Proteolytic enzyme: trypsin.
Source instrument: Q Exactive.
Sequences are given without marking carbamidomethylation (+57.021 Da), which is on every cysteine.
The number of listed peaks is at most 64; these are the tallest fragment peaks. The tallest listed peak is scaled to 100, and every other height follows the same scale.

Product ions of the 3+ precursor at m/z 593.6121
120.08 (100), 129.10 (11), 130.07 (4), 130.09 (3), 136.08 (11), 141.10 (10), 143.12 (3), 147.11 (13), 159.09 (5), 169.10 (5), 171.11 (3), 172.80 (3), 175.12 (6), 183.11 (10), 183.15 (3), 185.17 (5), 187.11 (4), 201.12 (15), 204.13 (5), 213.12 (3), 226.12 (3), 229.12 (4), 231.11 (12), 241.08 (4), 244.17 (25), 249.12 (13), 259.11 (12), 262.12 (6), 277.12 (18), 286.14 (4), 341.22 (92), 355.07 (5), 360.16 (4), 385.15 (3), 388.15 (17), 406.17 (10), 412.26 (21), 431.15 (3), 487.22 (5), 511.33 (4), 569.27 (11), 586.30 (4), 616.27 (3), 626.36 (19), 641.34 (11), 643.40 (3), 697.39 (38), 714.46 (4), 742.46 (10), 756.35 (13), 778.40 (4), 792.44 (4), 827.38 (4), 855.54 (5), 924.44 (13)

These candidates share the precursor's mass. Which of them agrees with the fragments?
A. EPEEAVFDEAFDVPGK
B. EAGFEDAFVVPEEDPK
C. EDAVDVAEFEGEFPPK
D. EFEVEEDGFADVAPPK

Option D, EFEVEEDGFADVAPPK.

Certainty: 99%
Peak annotations:
120.08  imm(F)
129.10  y1-H2O
130.09  y1-NH3
141.10  internal-AP-CO
147.11  y1
169.10  internal-AP
171.11  y3^2
201.12  internal-EV-CO
229.12  internal-EV
244.17  y2
249.12  a2
259.11  b2-H2O
277.12  b2
286.14  internal-ADV
341.22  y3
388.15  b3-H2O
406.17  b3
412.26  y4
487.22  b4-H2O
511.33  y5
616.27  b5-H2O
626.36  y6
697.39  y7